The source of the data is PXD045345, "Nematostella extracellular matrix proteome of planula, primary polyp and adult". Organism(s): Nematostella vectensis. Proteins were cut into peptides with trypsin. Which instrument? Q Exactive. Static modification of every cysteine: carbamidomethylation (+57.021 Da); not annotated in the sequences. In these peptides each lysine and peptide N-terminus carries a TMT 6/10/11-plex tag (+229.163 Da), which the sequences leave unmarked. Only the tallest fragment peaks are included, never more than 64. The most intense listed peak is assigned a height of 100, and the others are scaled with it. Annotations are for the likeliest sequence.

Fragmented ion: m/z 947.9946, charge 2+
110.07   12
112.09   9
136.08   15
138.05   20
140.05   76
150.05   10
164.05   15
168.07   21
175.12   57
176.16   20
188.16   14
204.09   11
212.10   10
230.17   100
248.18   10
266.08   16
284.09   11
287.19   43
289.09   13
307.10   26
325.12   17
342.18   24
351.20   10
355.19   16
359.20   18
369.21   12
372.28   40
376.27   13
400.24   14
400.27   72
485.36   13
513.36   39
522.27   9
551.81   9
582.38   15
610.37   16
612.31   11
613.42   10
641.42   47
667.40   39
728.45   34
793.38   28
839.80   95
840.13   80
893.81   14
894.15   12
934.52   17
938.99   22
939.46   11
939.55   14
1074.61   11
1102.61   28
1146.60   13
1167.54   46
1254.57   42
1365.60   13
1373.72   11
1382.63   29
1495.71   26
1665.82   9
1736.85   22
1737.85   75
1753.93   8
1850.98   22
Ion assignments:
| m/z | ion |
|---|---|
| 175.12 | y(1) |
| 359.20 | y(3) |
| 522.27 | y(4) |
| 793.38 | y(7) |
| 1167.54 | y(10) |
| 1254.57 | y(11) |
| 1382.63 | y(12) |
| 1495.71 | y(13) |
| 287.19 | b(1) |
| 400.27 | b(2) |
| 513.36 | b(3) |
| 641.42 | b(4) |
| 728.45 | b(5) |
| 939.55 | b(7) |
| 1102.61 | b(8) |
| 1373.72 | b(11) |
| 342.18 | y(3)-NH3 |
| 1365.60 | y(12)-NH3 |
| 372.28 | a(2) |
| 485.36 | a(3) |
| 613.42 | a(4) |
| 1074.61 | a(8) |
| 938.99 | precursor-H2O^2 |
| 212.10 | int(PN) |
| 112.09 | imm R-NH3 |
| 136.08 | imm Y |
| 230.17 | tag ion |
Candidate peptides:
1. GIIQSPNYPSSYPSR 99%
Chemical formula: C82[13C]4H132N21[15N]O26
Calculated mass: 1893.9788 Da
Mass error: -2.2 ppm
Matched intensity: 49%
Backbone bonds with an ion: 10 of 14
Protein match: Metalloendopeptidase (NEMVEDRAFT_v1g97871, A7RYJ3)
Protein's organism: Nematostella vectensis
Precursor neutral mass: 1893.975 Da
Stretches of unproven order: P6-N7, P9-S11, P13-S14